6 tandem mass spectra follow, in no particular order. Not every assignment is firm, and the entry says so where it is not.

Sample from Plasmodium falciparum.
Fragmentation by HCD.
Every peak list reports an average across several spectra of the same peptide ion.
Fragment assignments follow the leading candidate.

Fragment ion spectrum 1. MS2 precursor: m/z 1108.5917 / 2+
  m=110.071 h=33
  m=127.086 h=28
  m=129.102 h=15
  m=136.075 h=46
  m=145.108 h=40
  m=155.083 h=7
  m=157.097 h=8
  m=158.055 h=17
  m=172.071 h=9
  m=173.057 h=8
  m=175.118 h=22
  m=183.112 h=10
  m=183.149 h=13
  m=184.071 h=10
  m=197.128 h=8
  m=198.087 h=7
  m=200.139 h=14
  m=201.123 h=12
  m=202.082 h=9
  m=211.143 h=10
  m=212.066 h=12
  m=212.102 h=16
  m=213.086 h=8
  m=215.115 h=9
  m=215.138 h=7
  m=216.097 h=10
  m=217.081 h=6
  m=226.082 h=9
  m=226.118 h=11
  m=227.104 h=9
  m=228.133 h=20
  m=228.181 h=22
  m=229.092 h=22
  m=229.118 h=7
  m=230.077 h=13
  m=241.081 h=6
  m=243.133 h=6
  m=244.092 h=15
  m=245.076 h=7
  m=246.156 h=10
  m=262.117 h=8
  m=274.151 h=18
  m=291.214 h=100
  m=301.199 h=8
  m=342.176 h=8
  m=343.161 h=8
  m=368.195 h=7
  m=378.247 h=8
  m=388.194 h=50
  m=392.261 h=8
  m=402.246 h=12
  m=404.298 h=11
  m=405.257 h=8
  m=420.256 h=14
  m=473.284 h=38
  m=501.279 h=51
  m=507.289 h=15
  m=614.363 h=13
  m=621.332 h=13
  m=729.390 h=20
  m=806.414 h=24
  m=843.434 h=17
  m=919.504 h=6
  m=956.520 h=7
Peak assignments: whole tag 145.11, a1+ 246.16, b1+ 274.15, y1+ 291.21, int LNN 342.18, int IDN 343.16, b2+ 388.19, y2-H2O+ 402.25, y2+ 420.26, a3+ 473.28, b3+ 501.28, y3+ 507.29, b4+ 614.36, y4+ 621.33, b5+ 729.39, y6+ 806.41, b6+ 843.43, y7+ 919.50, b7+ 956.52
Possible sequences:
- [iTRAQ4plex]-ENIIDNLLNNIGQNSEK[iTRAQ4plex] (very strong, 99%)
Modifications: an iTRAQ 4-plex tag on the N-terminus and an iTRAQ 4-plex tag on K17
Order not shown by the fragments: L8-N10, G12-Q13

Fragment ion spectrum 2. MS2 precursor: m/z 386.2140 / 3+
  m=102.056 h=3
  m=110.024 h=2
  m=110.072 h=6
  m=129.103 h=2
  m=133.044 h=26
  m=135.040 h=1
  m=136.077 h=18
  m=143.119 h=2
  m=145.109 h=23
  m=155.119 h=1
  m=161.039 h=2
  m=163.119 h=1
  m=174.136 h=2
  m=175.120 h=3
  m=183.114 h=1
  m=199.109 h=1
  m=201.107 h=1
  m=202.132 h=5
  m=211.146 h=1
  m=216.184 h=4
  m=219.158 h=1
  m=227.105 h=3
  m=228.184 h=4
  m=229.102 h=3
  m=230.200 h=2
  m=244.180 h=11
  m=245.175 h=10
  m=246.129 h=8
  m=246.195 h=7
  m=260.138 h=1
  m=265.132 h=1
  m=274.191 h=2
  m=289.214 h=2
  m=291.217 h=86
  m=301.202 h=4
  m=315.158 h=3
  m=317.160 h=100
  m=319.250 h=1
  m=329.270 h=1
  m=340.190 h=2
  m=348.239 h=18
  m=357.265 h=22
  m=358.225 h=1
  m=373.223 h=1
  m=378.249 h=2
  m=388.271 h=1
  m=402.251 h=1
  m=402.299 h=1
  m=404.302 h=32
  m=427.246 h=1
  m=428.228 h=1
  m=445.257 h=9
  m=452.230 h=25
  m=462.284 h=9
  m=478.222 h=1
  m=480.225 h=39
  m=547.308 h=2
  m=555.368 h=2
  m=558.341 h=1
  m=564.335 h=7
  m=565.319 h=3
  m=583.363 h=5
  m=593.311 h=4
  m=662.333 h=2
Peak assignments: imm C(cam) 133.04, imm Y 136.08, whole tag 145.11, a1+ 174.14, b1+ 202.13, y1-NH3+ 274.19, y1+ 291.22, b2+ 317.16, y2+ 404.30, a3+ 452.23, b3+ 480.23, y3-NH3+ 547.31, y3+ 564.34, a4+ 565.32, b4+ 593.31
Possible sequences:
- [iTRAQ4plex]-GDYLC[Carbamidomethyl]LK[iTRAQ4plex] (very strong, 99%)
Modifications: an iTRAQ 4-plex tag on the N-terminus, carbamidomethylation on C5 and an iTRAQ 4-plex tag on K7
Order not shown by the fragments: none

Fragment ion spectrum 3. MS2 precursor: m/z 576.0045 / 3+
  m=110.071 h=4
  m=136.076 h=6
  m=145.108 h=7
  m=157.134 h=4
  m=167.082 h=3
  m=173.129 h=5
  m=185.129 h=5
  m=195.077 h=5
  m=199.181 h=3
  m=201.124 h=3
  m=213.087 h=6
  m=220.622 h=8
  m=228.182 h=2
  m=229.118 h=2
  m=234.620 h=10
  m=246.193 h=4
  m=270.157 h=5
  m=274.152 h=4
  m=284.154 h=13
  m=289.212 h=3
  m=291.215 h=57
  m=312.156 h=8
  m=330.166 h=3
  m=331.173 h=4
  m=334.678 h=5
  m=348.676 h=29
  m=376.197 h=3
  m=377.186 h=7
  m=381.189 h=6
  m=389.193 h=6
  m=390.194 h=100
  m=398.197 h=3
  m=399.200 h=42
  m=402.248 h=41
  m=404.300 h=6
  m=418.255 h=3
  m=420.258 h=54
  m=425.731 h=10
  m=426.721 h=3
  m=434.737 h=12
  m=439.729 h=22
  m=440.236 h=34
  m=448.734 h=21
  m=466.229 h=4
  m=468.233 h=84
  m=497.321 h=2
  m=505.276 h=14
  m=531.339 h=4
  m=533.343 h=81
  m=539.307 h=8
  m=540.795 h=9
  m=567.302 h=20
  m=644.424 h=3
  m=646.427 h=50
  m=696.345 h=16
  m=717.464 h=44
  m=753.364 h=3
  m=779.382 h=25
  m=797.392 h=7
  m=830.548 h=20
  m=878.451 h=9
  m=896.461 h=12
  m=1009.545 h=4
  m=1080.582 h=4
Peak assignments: imm H 110.07, whole tag 145.11, int LA-CO 157.13, int TV-CO 173.13, int LA 185.13, int TV 201.12, int VE 229.12, b3++ 234.62, b1+ 274.15, b4++ 284.15, y1+ 291.22, int VET-H2O 312.16, int VET 330.17, b2+ 331.17, b5++ 348.68, b6-H2O++ 390.19, b6++ 399.20, y2-H2O+ 402.25, y2+ 420.26, b7-H2O++ 439.73, a3+ 440.24, b7++ 448.73, b3+ 468.23, b8++ 505.28, y3+ 533.34, a4+ 539.31, b9++ 540.80, b4+ 567.30, y4+ 646.43, b5+ 696.35, y5+ 717.46, b6-H2O+ 779.38, b6+ 797.39, y6+ 830.55, b7-H2O+ 878.45, b7+ 896.46, b8+ 1009.55, b9+ 1080.58
Possible sequences:
- [iTRAQ4plex]-EGHVETVLALLEK[iTRAQ4plex] (very strong, 99%)
Modifications: an iTRAQ 4-plex tag on the N-terminus and an iTRAQ 4-plex tag on K13
Order not shown by the fragments: none

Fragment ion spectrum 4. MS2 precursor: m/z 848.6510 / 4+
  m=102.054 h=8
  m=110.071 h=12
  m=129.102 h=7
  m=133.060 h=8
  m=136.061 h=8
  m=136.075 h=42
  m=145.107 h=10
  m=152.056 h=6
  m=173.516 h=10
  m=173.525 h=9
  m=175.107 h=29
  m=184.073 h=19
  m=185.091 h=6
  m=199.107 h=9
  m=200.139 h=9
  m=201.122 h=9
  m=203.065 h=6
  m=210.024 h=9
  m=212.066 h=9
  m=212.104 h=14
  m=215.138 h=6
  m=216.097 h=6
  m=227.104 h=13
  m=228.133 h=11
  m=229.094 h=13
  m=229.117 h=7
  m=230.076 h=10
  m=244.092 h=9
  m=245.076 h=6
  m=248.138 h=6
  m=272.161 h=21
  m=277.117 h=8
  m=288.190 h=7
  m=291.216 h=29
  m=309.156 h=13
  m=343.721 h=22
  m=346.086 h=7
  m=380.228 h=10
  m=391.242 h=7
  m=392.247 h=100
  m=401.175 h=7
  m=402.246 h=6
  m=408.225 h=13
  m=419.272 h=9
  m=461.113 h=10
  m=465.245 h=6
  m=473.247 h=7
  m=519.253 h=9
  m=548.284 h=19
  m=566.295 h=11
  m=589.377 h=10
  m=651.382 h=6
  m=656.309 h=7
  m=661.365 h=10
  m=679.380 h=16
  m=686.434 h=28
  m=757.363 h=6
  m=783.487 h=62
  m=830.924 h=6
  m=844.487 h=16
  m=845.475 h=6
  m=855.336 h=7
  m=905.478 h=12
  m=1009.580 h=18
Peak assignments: imm E 102.05, whole tag 145.11, int GTI 272.16, y1+ 291.22, int PPN 309.16, y5++ 343.72, int DDD 346.09, y6++ 392.25, y2-NH3+ 402.25, int PPNV 408.23, y2+ 419.27, int DDDD 461.11, int PPNVG 465.25, b3+ 473.25, int PPNVGT 566.30, y4+ 589.38, b5-H3PO4+ 656.31, y5+ 686.43, b6-H3PO4+ 757.36, y6+ 783.49, y15++ 844.49, b6+ 855.34, y8+ 1009.58
Possible sequences:
- [iTRAQ4plex]-DVNS[Phospho]NTLDDDDFEPPNVGTIPEPPGIQK[iTRAQ4plex] (moderate, 80%)
- [iTRAQ4plex]-DVNSNT[Phospho]LDDDDFEPPNVGTIPEPPGIQK[iTRAQ4plex] (very weak, 10%)
Positional isomers that this scan does not fully resolve.

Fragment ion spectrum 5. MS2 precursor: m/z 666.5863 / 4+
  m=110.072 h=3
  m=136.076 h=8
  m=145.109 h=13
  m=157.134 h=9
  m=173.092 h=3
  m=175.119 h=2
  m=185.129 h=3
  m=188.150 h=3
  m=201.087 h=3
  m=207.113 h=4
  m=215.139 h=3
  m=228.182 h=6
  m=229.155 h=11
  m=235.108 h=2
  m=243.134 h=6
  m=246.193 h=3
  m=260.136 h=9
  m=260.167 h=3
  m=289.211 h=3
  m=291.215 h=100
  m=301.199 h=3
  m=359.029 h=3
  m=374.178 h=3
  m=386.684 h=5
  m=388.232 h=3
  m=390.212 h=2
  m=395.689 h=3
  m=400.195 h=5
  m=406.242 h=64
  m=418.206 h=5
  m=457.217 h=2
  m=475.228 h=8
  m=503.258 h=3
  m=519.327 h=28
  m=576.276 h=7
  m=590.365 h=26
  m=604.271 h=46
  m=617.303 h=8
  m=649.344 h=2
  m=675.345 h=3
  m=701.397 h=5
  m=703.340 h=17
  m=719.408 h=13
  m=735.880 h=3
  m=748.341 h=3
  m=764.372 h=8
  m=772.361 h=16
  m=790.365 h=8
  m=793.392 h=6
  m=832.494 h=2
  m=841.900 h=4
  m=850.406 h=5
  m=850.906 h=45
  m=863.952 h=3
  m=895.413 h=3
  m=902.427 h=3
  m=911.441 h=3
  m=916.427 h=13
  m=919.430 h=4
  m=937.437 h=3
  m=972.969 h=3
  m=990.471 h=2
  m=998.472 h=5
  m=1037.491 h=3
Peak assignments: whole tag 145.11, int AI-CO 157.13, int EA-CO 173.09, int AI 185.13, int EA 201.09, int SF-CO 207.11, int LE-CO 215.14, int SF 235.11, int LE 243.13, b1+ 260.14, y3++ 260.17, y1+ 291.22, int MLE 374.18, y2-H2O+ 388.23, a3+ 390.21, b3-H2O+ 400.20, y2+ 406.24, b3+ 418.21, b4-H2O+ 457.22, b4+ 475.23, int K[iTRAQ4plex]DD 503.26, y3+ 519.33, a5+ 576.28, y4+ 590.37, b5+ 604.27, int NK[iTRAQ4plex]DD 617.30, int FNK[iTRAQ4plex]D 649.34, a6+ 675.35, y5-H2O+ 701.40, b6+ 703.34, y5+ 719.41, b11++ 735.88, b7-H2O+ 772.36, b7+ 790.37, b12++ 793.39, y6+ 832.49, b13-H2O++ 841.90, b13++ 850.91, y12++ 863.95, b14++ 916.43, b8-H2O+ 919.43, b8+ 937.44, b15++ 972.97, b16++ 1037.49
Possible sequences:
- [iTRAQ4plex]-DGTGEVSFFNK[iTRAQ4plex]DDMLEAIDK[iTRAQ4plex] (very strong, 99%)
Modifications: an iTRAQ 4-plex tag on the N-terminus, an iTRAQ 4-plex tag on K11 and an iTRAQ 4-plex tag on K20
Order not shown by the fragments: G2-T3, F9-K11

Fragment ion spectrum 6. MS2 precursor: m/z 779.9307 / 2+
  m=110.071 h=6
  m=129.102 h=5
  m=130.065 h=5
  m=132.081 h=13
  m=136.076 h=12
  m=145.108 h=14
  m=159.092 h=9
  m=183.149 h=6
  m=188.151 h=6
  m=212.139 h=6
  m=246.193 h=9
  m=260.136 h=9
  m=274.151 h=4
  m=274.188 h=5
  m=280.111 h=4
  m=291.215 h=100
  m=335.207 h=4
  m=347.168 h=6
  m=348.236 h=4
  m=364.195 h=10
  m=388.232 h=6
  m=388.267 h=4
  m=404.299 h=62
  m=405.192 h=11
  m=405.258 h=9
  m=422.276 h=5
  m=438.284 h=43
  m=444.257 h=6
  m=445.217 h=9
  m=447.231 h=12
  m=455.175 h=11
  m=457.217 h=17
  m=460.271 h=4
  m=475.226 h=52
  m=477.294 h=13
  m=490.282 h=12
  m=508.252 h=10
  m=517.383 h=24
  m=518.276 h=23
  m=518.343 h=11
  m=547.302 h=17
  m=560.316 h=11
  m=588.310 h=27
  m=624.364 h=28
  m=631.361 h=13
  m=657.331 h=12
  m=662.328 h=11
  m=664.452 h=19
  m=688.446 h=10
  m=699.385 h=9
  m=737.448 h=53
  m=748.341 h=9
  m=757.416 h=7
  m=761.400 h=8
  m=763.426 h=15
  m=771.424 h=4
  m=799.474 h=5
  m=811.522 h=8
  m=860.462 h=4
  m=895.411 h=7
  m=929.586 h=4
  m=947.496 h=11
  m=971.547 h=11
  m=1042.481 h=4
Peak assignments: whole tag 145.11, b1+ 260.14, y1-NH3+ 274.19, y1+ 291.22, b2+ 347.17, y2+ 404.30, a3+ 447.23, int C[Carbamidomethyl]FF 455.18, b3-H2O+ 457.22, b3+ 475.23, y3+ 517.38, a4+ 560.32, b4+ 588.31, y4+ 664.45, b5+ 748.34, prec-NH3++ 771.42, y5+ 811.52, b6+ 895.41, y6+ 971.55, b7+ 1042.48
Possible sequences:
- [iTRAQ4plex]-DSQIC[Carbamidomethyl]FFILK[iTRAQ4plex] (very strong, 99%)
Modifications: an iTRAQ 4-plex tag on the N-terminus, carbamidomethylation on C5 and an iTRAQ 4-plex tag on K10
Order not shown by the fragments: none